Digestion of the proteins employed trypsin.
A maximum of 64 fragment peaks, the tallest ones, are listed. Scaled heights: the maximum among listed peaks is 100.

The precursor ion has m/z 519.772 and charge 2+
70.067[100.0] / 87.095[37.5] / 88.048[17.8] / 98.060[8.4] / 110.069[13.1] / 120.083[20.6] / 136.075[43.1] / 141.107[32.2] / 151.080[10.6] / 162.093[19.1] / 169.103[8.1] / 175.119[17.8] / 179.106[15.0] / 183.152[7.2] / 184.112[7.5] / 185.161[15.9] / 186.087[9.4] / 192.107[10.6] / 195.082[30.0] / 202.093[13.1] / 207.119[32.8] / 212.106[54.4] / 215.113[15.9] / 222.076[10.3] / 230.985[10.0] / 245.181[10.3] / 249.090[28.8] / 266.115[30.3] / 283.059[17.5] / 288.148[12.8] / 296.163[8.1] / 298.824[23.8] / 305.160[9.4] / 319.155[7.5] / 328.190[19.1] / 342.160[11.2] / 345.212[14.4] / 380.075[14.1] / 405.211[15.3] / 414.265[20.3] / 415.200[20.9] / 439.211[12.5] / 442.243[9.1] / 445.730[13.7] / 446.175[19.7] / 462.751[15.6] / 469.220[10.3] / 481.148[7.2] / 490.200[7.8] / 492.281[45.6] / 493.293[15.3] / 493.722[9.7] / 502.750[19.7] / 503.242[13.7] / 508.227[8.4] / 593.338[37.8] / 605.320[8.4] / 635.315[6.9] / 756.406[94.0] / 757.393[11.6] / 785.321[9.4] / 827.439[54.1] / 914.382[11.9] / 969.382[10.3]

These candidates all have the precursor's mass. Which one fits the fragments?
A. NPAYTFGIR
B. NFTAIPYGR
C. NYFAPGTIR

A: NPAYTFGIR.

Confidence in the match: 99%
Fragment ions: {"70.067": "Imm-P", "120.083": "Imm-F", "136.075": "Imm-Y", "175.119": "y1", "184.112": "a2", "195.082": "b2-NH3", "212.106": "b2", "266.115": "b3-NH3", "328.190": "y3-NH3", "405.211": "y7-H2O 2+", "462.751": "y8 2+", "492.281": "y4", "493.293": "y4 isotope", "593.338": "y5", "756.406": "y6", "827.439": "y7"}